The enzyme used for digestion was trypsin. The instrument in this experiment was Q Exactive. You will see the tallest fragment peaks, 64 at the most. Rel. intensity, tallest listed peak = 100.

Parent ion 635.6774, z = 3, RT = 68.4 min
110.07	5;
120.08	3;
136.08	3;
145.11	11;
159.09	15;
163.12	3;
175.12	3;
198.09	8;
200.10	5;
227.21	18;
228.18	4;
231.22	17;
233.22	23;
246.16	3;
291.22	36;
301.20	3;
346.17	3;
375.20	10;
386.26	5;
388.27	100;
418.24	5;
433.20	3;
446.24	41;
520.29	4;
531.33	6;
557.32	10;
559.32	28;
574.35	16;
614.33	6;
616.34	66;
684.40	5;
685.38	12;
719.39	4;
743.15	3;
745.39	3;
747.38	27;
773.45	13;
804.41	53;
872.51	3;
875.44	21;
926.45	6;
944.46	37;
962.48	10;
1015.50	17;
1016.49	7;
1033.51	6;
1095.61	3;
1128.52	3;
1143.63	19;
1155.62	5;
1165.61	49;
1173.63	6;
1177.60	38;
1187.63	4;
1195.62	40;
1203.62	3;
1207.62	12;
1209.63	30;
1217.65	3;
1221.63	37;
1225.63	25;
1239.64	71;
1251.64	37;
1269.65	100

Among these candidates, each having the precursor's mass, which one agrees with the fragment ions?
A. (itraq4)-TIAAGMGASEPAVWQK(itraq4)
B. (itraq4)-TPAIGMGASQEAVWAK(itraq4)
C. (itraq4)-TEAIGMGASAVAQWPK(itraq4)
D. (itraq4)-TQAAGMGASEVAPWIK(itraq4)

C, (itraq4)-TEAIGMGASAVAQWPK(itraq4).

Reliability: near certain, 99%
Annotated peaks: 291.22 y1; 388.27 y2; 574.35 y3; 773.45 y5; 872.51 y6; 246.16 b1; 375.20 b2; 446.24 b3; 559.32 b4; 616.34 b5; 747.38 b6; 804.41 b7; 875.44 b8; 962.48 b9; 1033.51 b10; 1203.62 b12; 557.32 y3-NH3; 684.40 y4-H2O; 685.38 y4-NH3; 944.46 b9-H2O; 1015.50 b10-H2O; 418.24 a3; 531.33 a4; 719.39 a6; 200.10 internal AQ; 159.09 Imm-W; 145.11 tag ion